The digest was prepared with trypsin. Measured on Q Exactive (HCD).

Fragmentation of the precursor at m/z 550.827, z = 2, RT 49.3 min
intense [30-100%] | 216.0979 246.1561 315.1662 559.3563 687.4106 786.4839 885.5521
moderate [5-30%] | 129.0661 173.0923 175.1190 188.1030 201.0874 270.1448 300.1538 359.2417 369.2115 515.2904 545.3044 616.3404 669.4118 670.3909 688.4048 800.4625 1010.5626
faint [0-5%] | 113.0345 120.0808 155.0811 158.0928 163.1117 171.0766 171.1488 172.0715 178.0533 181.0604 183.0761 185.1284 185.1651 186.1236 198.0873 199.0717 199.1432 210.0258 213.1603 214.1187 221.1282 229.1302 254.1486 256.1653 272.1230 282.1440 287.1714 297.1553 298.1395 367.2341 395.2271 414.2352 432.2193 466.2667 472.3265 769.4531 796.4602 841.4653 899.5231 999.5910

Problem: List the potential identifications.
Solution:
1. TNVVQSLLAR: firm, 99%

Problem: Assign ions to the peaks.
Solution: 158.0928 [y1-NH3+] | 171.1488 [internal VV-CO] | 175.1190 [y1+] | 185.1284 [internal LA] | 186.1236 [internal NV-CO] | 188.1030 [a2+] | 198.0873 [b2-H2O+] | 199.0717 [b2-NH3+] | 199.1432 [internal VV] | 214.1187 [internal NV] | 216.0979 [b2+] | 229.1302 [y2-NH3+] | 246.1561 [y2+] | 287.1714 [a3+] | 297.1553 [b3-H2O+] | 298.1395 [b3-NH3+] | 315.1662 [b3+] | 359.2417 [y3+] | 414.2352 [b4+] | 472.3265 [y4+] | 559.3563 [y5+] | 670.3909 [y6-NH3+] | 687.4106 [y6+] | 769.4531 [y7-NH3+] | 786.4839 [y7+] | 885.5521 [y8+] | 999.5910 [y9+]
Probably co-isolated: EAVLAALADAR, charge 2, m/z 550.31; its peaks: 201.0874 [b2+] | 300.1538 [b3+] | 432.2193 [y4+] | 545.3044 [y5+] | 616.3404 [y6+] | 800.4625 [y8+]